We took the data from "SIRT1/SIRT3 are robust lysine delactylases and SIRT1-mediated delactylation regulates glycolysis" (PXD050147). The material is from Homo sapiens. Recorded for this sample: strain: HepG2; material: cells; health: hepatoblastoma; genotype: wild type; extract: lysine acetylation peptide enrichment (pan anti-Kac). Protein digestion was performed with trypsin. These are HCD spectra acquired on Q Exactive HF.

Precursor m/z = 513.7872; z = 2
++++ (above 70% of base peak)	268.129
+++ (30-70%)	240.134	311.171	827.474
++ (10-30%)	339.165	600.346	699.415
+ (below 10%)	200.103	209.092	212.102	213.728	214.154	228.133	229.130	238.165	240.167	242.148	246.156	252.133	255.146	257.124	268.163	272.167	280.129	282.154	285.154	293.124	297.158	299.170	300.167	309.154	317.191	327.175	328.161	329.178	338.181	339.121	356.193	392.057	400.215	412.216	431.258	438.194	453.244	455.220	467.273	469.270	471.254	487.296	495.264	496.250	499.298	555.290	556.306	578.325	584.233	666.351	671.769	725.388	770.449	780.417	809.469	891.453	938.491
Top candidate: AQGAVTGK[Acetyl]PR
Probability: 0.99
Monoisotopic mass: 1025.5618 Da
Error: -1.9 ppm
Explained intensity: 25%
Bond coverage: 5 of 9
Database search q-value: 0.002
Protein's organism: Homo sapiens
Observed mass: 1025.560 Da
Residues the ladder does not order: A1-Q2, G7-R10
Fragment assignments: y4 at 499.30, y5 at 600.35, y6 at 699.42, y7 at 770.45, y8 at 827.47, b2 at 200.10, b3 at 257.12, b4 at 328.16, y2-NH3 at 255.15, y8-H2O at 809.47, a3 at 229.13, a4 at 300.17, internal-GAV at 228.13, internal-QGAV at 356.19